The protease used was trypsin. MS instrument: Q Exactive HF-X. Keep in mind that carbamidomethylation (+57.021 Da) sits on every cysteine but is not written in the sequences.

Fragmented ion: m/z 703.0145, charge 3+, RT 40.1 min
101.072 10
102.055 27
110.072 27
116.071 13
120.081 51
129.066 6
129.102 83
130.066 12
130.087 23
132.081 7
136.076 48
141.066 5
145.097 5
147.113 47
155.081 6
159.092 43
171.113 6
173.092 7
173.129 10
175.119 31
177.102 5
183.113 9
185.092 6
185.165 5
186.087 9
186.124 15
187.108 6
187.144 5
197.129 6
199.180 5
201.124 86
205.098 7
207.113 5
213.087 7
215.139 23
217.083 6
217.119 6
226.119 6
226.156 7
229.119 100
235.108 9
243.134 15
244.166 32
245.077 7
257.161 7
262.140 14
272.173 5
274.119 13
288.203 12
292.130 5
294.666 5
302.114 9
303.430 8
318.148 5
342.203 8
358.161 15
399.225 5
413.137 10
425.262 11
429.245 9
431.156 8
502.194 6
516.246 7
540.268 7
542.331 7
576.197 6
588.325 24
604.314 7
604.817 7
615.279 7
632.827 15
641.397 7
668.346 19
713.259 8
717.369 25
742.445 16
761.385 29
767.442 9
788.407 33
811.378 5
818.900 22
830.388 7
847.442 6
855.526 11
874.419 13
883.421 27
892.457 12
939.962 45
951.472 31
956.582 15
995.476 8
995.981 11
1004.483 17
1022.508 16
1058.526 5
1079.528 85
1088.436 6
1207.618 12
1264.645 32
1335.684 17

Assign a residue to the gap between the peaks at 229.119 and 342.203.
Observed difference: 113.084. Matching residue: leucine or isoleucine (L/I). Residue mass: 113.084.

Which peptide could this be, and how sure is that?
VELEDWAGKGAYAEYHLR (99%)

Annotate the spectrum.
{"b2": 229.119, "a2": 201.124, "y9": 1079.528, "imm Y": 136.076, "y16^2": 939.962, "imm W": 159.092, "y6": 788.407, "y11": 1264.645, "y1": 175.119, "y7": 951.472, "y13^2": 761.385, "imm H": 110.072, "imm E": 102.055, "y15^2": 883.421, "y5": 717.369, "y4": 588.325, "int. EL-CO": 215.139, "y14^2": 818.900, "y12^2": 668.346, "y17^2": 1004.483, "y12": 1335.684, "y8": 1022.508, "y11^2": 632.827, "int. EL": 243.134, "int. LED": 358.161, "int. GK": 186.124, "y15-H2O^2": 874.419, "int. DW-CO": 274.119, "y10": 1207.618, "y2": 288.203, "y17-H2O^2 13C": 995.981, "y3": 425.262, "int. AG-CO": 101.072, "int. DW": 302.114, "int. AY": 235.108, "y17-H2O^2": 995.476, "b3": 342.203, "int. EDW": 431.156, "y9^2": 540.268, "y10^2 13C": 604.817, "y10^2": 604.314, "int. ED": 245.077, "int. AGK": 257.161, "int. AG": 129.066, "int. ED-CO": 217.083, "int. EDWA": 502.194, "int. GAY": 292.130, "int. AY-CO": 207.113, "y4^2": 294.666}

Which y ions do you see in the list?
y1, y2, y3, y4, y5, y6, y7, y8, y9, y10, y11, y12, y13, y14, y15, y16 and y17.

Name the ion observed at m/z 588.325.
That's y4 at m/z 588.325, in other words the last 4 residues (YHLR), charge 1+.

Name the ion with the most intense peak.
That's b2 at m/z 229.119, in other words the first 2 residues (VE), charge 1+.

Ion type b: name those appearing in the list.
b2 and b3.